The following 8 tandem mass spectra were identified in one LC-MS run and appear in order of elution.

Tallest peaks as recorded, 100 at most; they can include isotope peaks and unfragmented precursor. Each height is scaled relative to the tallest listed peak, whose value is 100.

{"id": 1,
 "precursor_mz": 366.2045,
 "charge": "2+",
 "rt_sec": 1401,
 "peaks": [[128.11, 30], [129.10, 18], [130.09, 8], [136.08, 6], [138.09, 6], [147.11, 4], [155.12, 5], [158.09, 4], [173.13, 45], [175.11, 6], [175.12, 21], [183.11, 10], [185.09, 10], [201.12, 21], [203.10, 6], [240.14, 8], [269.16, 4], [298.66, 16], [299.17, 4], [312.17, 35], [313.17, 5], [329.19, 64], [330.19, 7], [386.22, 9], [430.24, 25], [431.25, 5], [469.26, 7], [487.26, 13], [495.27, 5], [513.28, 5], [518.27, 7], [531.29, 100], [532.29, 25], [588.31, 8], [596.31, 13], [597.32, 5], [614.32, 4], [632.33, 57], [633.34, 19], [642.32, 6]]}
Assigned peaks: y1-NH3 158.09; a2 173.13; int(TT-CO) 175.11; y1 175.12; b2-H2O 183.11; int(TT-H2O) 185.09; b2 201.12; int(TT) 203.10; y3-NH3 312.17; y3-NH3 isotope 313.17; y3 329.19; y3 isotope 330.19; y4 430.24; y4 isotope 431.25; y5-H2O 513.28; y5 531.29; y5 isotope 532.29; y6-H2O 614.32; y6 632.33
Top hit: VTTTPGR (99%)
Formula: C30H54N10O11
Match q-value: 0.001
Protein's organism: Rattus norvegicus
Order not fixed by the main ion series: P5-G6

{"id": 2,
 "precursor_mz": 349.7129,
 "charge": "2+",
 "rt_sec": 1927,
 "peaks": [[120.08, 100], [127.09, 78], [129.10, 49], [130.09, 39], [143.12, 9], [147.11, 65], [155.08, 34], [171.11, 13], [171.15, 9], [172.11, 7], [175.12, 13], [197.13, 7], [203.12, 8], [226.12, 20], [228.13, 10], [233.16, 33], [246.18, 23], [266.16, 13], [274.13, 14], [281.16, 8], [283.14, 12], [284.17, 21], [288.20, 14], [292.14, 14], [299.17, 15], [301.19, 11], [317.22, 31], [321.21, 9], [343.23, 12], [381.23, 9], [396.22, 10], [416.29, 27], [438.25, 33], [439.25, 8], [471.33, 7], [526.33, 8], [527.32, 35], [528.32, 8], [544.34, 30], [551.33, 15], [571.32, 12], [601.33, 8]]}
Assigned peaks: a2 127.09; y1-H2O 129.10; y1-NH3 130.09; int(VA-CO) 143.12; y1 147.11; b2 155.08; int(VA) 171.11; int(PQ) 226.12; int(QV) 228.13; y2 246.18; b3 283.14; int(QVA) 299.17; y3 317.22; y6 2+ 321.21; int(PQVA) 396.22; y4 416.29; y5-NH3 527.32; y5-NH3 isotope 528.32; y5 544.34
Top hit: GPQVAVK (99%)
Formula: C31H55N9O9
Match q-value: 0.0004
Order not fixed by the main ion series: none

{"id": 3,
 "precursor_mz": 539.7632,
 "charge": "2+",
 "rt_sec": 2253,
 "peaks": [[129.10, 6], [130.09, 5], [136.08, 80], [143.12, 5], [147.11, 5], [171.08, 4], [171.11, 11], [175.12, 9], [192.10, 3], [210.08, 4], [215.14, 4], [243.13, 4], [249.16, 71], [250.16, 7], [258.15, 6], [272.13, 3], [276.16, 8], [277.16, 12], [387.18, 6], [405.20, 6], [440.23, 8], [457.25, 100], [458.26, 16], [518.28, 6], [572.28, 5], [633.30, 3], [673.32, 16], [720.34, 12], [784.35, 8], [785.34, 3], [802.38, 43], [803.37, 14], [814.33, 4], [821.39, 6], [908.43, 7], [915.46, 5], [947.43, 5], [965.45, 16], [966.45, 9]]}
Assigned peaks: y1-H2O 129.10; y1-NH3 130.09; a2 143.12; y1 147.11; b2 171.11; b3 258.15; y2 276.16; y3-H2O 387.18; y3 405.20; y4 518.28; y5 633.30; y6 720.34; b8 803.37; y7 821.39; y8 908.43; y9-H2O 947.43; y9 965.45; y9 isotope 966.45
Top hit: LGSTSDIEEK (90%)
Formula: C44H75N11O20
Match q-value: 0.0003
Protein's organism: Rattus norvegicus
Order not fixed by the main ion series: none

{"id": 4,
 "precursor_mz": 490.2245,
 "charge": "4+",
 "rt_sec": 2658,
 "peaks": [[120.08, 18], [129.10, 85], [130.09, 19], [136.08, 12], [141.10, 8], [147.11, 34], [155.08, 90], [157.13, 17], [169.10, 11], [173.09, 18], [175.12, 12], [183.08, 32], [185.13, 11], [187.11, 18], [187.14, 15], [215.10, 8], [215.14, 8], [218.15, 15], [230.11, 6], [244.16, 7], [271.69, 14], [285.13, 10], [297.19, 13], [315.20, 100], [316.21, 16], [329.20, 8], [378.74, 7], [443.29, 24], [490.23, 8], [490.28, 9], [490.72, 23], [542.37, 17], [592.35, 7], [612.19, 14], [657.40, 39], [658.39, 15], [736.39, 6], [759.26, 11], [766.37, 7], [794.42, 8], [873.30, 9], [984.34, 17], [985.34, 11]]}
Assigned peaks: immonium F 120.08; y1-H2O 129.10; y1-NH3 130.09; int(PA-CO) 141.10; y1 147.11; int(PA) 169.10; a2 173.09; b2-H2O 183.08; int(DV-CO) 187.11; int(DV) 215.10; y2 218.15; y5 2+ 271.69; int(FH) 285.13; y3-H2O 297.19; y3 315.20; y3 isotope 316.21; y6 2+ 329.20; y7 2+ 378.74; y4 443.29; y5 542.37; y6 657.40
Top hit: EAENFHEDDDVDVKPAK (90%)
Formula: C83H124N22O33
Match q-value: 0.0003
Order not fixed by the main ion series: E1-D10

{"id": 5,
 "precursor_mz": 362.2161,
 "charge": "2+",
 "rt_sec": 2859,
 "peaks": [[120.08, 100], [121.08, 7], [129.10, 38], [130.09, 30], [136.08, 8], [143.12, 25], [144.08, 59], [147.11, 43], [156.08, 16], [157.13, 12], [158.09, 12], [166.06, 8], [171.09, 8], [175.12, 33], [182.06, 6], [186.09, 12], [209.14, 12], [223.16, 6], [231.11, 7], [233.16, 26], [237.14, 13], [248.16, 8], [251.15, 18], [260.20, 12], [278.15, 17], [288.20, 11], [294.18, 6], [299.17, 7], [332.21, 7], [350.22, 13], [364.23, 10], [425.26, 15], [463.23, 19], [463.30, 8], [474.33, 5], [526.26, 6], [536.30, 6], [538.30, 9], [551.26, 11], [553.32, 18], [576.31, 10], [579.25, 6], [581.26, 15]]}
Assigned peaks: a2 143.12; y1-NH3 158.09; y1 175.12; y2 288.20; b4 299.17; y3 425.26; y5 553.32
Top hit: LGAGHLR (90%)
Formula: C31H54N12O8
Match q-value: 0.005
Protein's organism: Rattus norvegicus
Order not fixed by the main ion series: L1-G2, A3-G4

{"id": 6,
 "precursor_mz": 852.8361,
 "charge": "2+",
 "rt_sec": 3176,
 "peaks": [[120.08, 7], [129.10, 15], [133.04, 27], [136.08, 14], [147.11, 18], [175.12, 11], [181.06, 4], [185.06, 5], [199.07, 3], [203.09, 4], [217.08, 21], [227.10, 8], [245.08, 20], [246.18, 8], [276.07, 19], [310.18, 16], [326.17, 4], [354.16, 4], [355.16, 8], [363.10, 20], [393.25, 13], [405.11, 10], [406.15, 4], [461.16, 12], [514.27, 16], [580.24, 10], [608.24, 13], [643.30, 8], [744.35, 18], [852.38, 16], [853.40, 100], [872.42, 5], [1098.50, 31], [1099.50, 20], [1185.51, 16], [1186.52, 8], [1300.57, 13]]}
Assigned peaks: immonium F 120.08; y1-H2O 129.10; immonium C(cam) 133.04; immonium Y 136.08; y1 147.11; a2 217.08; b2 245.08; int(C[Carbamidomethyl]D) 276.07; y2 310.18; int(PEQ) 355.16; int(C[Carbamidomethyl]DS) 363.10; b3 405.11; y4 514.27; y5 643.30; y6 744.35; y7 872.42; y9 1098.50; y9 isotope 1099.50; y11 1300.57
Top hit: DEC[Carbamidomethyl]DSPEQTEGFYK (99%)
Formula: C71H101N17O30S
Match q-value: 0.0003
Protein's organism: Rattus norvegicus
Order not fixed by the main ion series: D1-E2, D4-S5, P6-E7, G11-F12

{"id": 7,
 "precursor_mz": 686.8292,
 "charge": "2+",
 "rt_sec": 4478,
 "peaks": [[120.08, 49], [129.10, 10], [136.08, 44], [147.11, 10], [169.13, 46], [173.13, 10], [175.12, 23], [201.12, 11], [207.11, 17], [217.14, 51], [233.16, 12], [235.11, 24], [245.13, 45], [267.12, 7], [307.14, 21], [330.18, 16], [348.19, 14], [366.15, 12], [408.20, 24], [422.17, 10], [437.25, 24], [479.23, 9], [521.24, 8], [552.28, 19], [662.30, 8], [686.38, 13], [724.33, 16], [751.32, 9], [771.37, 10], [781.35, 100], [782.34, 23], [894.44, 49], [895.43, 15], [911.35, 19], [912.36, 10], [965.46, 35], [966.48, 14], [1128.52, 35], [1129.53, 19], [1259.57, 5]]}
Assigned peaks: immonium Y 136.08; y1 175.12; int(YA-CO) 207.11; a2 217.14; int(YA) 235.11; b2 245.13; int(YAI) 348.19; int(MYA) 366.15; b3 408.20; y3 437.25; b4 479.23; y4 552.28; y6 724.33; y7 781.35; y8 894.44; y9 965.46; y10 1128.52; y10 isotope 1129.53; y11 1259.57
Top hit: LMYAIGGDDYVR (99%)
Formula: C61H93N15O19S
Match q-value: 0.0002
Protein's organism: Rattus norvegicus
Order not fixed by the main ion series: G7-D8, Y10-V11

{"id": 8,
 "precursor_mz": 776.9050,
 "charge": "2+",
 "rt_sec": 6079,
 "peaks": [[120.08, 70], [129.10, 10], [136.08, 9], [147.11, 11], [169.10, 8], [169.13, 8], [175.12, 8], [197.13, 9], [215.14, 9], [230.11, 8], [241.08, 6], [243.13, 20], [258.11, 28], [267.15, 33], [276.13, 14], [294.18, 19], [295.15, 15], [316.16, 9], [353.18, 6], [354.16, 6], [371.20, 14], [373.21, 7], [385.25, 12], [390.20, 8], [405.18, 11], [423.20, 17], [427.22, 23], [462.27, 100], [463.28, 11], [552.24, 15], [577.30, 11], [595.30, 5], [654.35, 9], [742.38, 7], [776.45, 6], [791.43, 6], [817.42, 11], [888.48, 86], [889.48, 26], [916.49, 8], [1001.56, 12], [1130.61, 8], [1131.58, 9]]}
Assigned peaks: immonium F 120.08; y1-H2O 129.10; y1 147.11; int(PA) 169.10; int(TL-H2O) 197.13; int(TL) 215.14; int(QE-CO) 230.11; int(EL) 243.13; int(QE) 258.11; a2 267.15; int(FQ) 276.13; y2 294.18; b2 295.15; int(PAF) 316.16; int(QEL-H2O) 353.18; int(QEL) 371.20; int(FQE) 405.18; b3 423.20; int(PTLD) 427.22; y4 462.27; y4 isotope 463.28; b4 552.24; y5 577.30; y7 791.43; y8 888.48; y8 isotope 889.48; y9 1001.56; y10 1130.61
Top hit: FFQELPTLDPAFK (99%)
Formula: C76H109N15O20
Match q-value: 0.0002
Protein's organism: Rattus norvegicus
Order not fixed by the main ion series: T7-L8, P10-A11

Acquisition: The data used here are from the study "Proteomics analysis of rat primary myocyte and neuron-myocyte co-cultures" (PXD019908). The analysed material came from Rattus norvegicus. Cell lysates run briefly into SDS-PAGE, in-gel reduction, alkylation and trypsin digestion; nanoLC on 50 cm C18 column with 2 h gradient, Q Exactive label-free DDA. Recorded for this sample: material: neonatal cardiomyocyte and sympathetic neuron co-culture cells; treatment: co-culture with sympathetic stellate neurons. Proteins were cut into peptides with trypsin. For these measurements the instrument was Q Exactive.